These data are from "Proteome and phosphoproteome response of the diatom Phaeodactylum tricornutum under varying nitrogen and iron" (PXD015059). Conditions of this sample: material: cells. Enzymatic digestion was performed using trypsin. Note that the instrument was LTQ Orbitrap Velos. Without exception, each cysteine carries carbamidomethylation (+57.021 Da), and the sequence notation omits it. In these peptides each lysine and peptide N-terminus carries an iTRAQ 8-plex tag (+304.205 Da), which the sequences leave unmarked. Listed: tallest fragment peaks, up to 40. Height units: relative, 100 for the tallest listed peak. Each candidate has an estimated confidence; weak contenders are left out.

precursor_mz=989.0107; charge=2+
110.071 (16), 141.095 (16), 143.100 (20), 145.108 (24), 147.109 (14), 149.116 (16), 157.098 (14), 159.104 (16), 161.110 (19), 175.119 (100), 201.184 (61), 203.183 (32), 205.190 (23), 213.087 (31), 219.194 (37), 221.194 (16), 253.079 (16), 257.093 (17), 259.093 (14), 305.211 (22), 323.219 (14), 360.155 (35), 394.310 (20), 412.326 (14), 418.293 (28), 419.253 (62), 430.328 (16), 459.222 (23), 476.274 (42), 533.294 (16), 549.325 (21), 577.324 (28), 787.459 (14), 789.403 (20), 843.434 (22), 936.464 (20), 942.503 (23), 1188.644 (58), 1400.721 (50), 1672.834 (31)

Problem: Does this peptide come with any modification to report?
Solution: No, there is none to report.

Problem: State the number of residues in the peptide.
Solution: Peptide length = 15 residues.

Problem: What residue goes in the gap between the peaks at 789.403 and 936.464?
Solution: A gap of 147.061 fits phenylalanine (F), residue mass 147.068.

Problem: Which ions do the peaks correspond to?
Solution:
175.119  y1
843.434  y7
942.503  y8
1188.644  y10
1400.721  y12
419.253  b1
476.274  b2
577.324  b3
789.403  b5
936.464  b6
549.325  a3
213.087  int PD
360.155  int PDF
459.222  int PDFV
305.211  whole tag

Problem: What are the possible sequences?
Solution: NGTPDFVVTFSSFVR
Confidence: probable

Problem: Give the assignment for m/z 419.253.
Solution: Identity of m/z 419.253: b1 - the first residue (N), charge 1+.

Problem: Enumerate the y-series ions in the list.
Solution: y1, y7, y8, y10 and y12.